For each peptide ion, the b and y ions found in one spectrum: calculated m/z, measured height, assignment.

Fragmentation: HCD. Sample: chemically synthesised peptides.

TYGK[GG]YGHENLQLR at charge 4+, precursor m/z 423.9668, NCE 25
MZ:175.119; height:21; ion:y1
MZ:265.118; height:29; ion:b2
MZ:282.642; height:4; ion:b4^2+
MZ:288.203; height:67; ion:y2
MZ:416.262; height:46; ion:y3
MZ:455.249; height:14; ion:y7^2+
MZ:457.909; height:67; ion:y10^3+
MZ:476.916; height:71; ion:y11^3+
MZ:483.759; height:25; ion:y8^2+
MZ:506.916; height:10; ion:b12^3+
MZ:529.346; height:7; ion:y4
MZ:531.271; height:30; ion:y12^3+
MZ:565.291; height:100; ion:y9^2+
MZ:582.757; height:13; ion:b9^2+
MZ:643.389; height:10; ion:y5
MZ:686.360; height:35; ion:y10^2+
MZ:714.871; height:13; ion:y11^2+
MZ:772.431; height:15; ion:y6

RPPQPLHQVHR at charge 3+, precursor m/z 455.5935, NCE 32
MZ:175.119; height:39; ion:y1
MZ:240.140; height:28; ion:b4^2+
MZ:254.161; height:18; ion:b2
MZ:270.156; height:2; ion:y4^2+
MZ:288.666; height:14; ion:b5^2+
MZ:312.178; height:13; ion:y2
MZ:338.686; height:40; ion:y5^2+
MZ:345.208; height:2; ion:b6^2+
MZ:351.214; height:4; ion:b3
MZ:395.228; height:2; ion:y6^2+
MZ:411.246; height:34; ion:y3
MZ:413.738; height:18; ion:b7^2+
MZ:443.754; height:13; ion:y7^2+
MZ:477.767; height:21; ion:b8^2+
MZ:479.272; height:100; ion:b4
MZ:527.301; height:5; ion:b9^2+
MZ:539.305; height:72; ion:y4
MZ:556.310; height:6; ion:y9^2+
MZ:576.325; height:3; ion:b5
MZ:595.831; height:3; ion:b10^2+
MZ:604.836; height:19; ion:y10^2+
MZ:676.364; height:68; ion:y5
MZ:689.409; height:48; ion:b6
MZ:789.448; height:7; ion:y6
MZ:826.468; height:9; ion:b7
MZ:886.501; height:15; ion:y7
MZ:954.527; height:1; ion:b8
MZ:1053.595; height:3; ion:b9
MZ:1111.612; height:2; ion:y9

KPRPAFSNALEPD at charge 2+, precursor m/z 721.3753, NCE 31
MZ:134.045; height:5; ion:y1
MZ:231.098; height:100; ion:y2
MZ:360.140; height:3; ion:y3
MZ:382.256; height:2; ion:b3
MZ:449.748; height:5; ion:b8^2+
MZ:485.267; height:26; ion:b9^2+
MZ:541.809; height:19; ion:b10^2+
MZ:606.330; height:37; ion:b11^2+
MZ:654.857; height:1; ion:b12^2+
MZ:697.414; height:2; ion:b6
MZ:898.489; height:2; ion:b8
MZ:969.526; height:6; ion:b9
MZ:1082.611; height:10; ion:b10
MZ:1211.653; height:43; ion:b11

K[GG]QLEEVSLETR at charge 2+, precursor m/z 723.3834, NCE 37
MZ:175.119; height:20; ion:y1
MZ:276.167; height:34; ion:y2
MZ:371.204; height:7; ion:b2
MZ:405.209; height:9; ion:y3
MZ:484.288; height:8; ion:b3
MZ:518.293; height:7; ion:y4
MZ:605.325; height:33; ion:y5
MZ:704.394; height:30; ion:y6
MZ:833.436; height:29; ion:y7
MZ:962.479; height:54; ion:y8
MZ:1075.563; height:100; ion:y9
MZ:1203.622; height:26; ion:y10

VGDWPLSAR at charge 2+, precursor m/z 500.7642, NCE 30
MZ:157.097; height:6; ion:b2
MZ:175.119; height:3; ion:y1
MZ:246.156; height:1; ion:y2
MZ:272.124; height:19; ion:b3
MZ:272.166; height:9; ion:y5^2+
MZ:333.188; height:5; ion:y3
MZ:365.206; height:4; ion:y6^2+
MZ:446.272; height:7; ion:y4
MZ:458.203; height:6; ion:b4
MZ:543.325; height:100; ion:y5
MZ:729.404; height:19; ion:y6
MZ:844.431; height:11; ion:y7
MZ:901.453; height:27; ion:y8

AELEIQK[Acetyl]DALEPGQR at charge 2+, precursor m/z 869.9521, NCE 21
MZ:175.119; height:3; ion:y1
MZ:201.087; height:2; ion:b2
MZ:314.171; height:3; ion:b3
MZ:360.199; height:1; ion:y3
MZ:443.214; height:10; ion:b4
MZ:457.252; height:100; ion:y4
MZ:556.298; height:8; ion:b5
MZ:586.294; height:29; ion:y5
MZ:592.307; height:2; ion:y10^2+
MZ:648.849; height:3; ion:y11^2+
MZ:684.356; height:5; ion:b6
MZ:699.378; height:8; ion:y6
MZ:713.370; height:2; ion:y12^2+
MZ:769.912; height:6; ion:y13^2+
MZ:770.416; height:9; ion:y7
MZ:854.462; height:9; ion:b7
MZ:885.442; height:14; ion:y8
MZ:969.489; height:6; ion:b8
MZ:1040.526; height:10; ion:b9
MZ:1055.548; height:11; ion:y9
MZ:1153.610; height:18; ion:b10
MZ:1183.607; height:16; ion:y10
MZ:1282.652; height:39; ion:b11
MZ:1296.691; height:7; ion:y11
MZ:1425.733; height:2; ion:y12